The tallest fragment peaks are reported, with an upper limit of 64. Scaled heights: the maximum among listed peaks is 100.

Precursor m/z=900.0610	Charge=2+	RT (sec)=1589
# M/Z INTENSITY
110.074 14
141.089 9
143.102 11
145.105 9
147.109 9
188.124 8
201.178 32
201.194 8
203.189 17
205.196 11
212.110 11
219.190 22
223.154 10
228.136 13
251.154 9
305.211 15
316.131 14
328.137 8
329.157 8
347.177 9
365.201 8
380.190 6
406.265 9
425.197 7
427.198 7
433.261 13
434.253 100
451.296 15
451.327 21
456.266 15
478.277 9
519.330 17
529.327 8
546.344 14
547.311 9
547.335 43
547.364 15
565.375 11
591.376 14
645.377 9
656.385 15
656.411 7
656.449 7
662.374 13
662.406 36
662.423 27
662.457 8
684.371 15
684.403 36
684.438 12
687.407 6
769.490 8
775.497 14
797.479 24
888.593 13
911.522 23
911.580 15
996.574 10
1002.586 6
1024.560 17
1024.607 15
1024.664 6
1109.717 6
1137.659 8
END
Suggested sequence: (itraq8)-ELHINLIPNK(itraq8)
Confidence: 0.99
Theoretical neutral mass: 1798.0926 Da
Cleavages seen: 7 of 9
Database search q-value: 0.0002
Measured neutral mass: 1798.107 Da
Order not fixed by the main ion series: P8-K10
Ion assignments: 662.406 [y3]; 775.497 [y4]; 888.593 [y5]; 434.253 [b1]; 547.335 [b2]; 684.403 [b3]; 797.479 [b4]; 911.522 [b5]; 456.266 [b5++]; 1024.607 [b6]; 645.377 [y3-NH3]; 529.327 [b2-H2O]; 406.265 [a1]; 656.411 [a3]; 769.490 [a4]; 478.277 [int. LHIN]; 110.074 [imm. H]; 305.211 [intact tag]

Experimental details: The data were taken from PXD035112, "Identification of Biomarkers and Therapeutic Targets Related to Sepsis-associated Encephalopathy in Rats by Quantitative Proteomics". Source species: Rattus norvegicus. Recorded for this sample: strain: Sprague-Dawley; material: whole brain tissue; time: 24 h after surgery; mixed groups: cecal ligation and puncture sepsis and sham surgery. Proteins were digested with trypsin. MS instrument: TripleTOF 5600.